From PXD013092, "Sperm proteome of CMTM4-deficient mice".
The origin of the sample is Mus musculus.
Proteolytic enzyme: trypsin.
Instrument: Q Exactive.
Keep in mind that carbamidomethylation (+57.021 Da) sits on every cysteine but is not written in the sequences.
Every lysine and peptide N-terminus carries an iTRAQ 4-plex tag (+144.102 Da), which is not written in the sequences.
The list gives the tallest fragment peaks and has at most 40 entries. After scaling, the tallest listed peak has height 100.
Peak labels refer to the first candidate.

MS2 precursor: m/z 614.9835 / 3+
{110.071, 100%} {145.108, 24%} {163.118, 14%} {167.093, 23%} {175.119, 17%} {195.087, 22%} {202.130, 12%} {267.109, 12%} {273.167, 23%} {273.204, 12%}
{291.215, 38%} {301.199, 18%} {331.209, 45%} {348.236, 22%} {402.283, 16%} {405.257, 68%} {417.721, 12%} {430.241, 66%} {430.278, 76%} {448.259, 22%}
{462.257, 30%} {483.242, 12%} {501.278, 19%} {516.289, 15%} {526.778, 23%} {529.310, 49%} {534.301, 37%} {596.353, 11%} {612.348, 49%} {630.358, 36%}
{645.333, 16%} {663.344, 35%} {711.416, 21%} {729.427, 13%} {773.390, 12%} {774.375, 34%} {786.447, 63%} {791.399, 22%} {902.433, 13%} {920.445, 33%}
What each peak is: [(291.215, "y1"), (348.236, "y2"), (405.257, "y3"), (534.301, "y4"), (663.344, "y5"), (791.399, "y6"), (920.445, "y7"), (202.130, "b1"), (301.199, "b2"), (430.241, "b3"), (529.310, "b4"), (630.358, "b5"), (729.427, "b6"), (786.447, "b7"), (462.257, "b8²⁺"), (526.778, "b9²⁺"), (331.209, "y2-NH3"), (516.289, "y4-H2O"), (645.333, "y5-H2O"), (773.390, "y6-H2O"), (774.375, "y6-NH3"), (902.433, "y7-H2O"), (612.348, "b5-H2O"), (711.416, "b6-H2O"), (273.204, "a2"), (167.093, "int GH-CO"), (195.087, "int GH"), (267.109, "int HE"), (110.071, "imm(H)"), (145.108, "tag ion")]
Peptide call: GVEVTVGHEQEEGGK
Est. probability: 0.99
Close rivals: nothing close
Chemical formula: C72[13C]6H127N21[15N]2O28 | Precursor error: -4.1 ppm | Share of listed intensity explained: 81% | Bonds covered: 14 of 14 | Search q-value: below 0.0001 | Order taken from the database: none